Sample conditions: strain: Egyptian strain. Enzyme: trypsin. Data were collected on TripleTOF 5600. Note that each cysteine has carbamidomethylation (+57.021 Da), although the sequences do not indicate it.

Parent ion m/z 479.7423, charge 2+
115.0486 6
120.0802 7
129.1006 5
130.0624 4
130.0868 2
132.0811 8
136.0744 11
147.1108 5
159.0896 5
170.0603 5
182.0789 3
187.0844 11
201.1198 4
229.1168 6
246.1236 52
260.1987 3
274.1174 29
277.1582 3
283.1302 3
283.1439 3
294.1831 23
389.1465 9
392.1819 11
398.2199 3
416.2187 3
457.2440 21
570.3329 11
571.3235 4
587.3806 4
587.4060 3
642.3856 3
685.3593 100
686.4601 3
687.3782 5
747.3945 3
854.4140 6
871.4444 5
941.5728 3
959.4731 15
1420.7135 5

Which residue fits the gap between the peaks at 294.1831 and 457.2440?
The residue mass of tyrosine (Y) is 163.0633, which matches the gap of 163.0609.

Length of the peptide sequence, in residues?
Its length is 7 residues.

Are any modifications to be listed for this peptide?
No, there is none to report.

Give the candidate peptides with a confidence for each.
SWDIYFK
Match confidence: confident
Other possibilities: -

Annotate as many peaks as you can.
147.1108 [y1 +K], 294.1831 [y2 +F], 457.2440 [y3 +Y], 570.3329 [y4 +I], 685.3593 [y5 +D], 871.4444 [y6 +W], 274.1174 [b2 +SW], 389.1465 [b3 +D], 130.0868 [y1-NH3], 277.1582 [y2-NH3], 854.4140 [y6-NH3], 246.1236 [a2], 392.1819 [DIY internal], 120.0802 [Imm-F], 136.0744 [Imm-Y], 159.0896 [Imm-W]

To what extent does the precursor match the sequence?
m/z calculated: 479.7371. Resulting error: +10.9 ppm.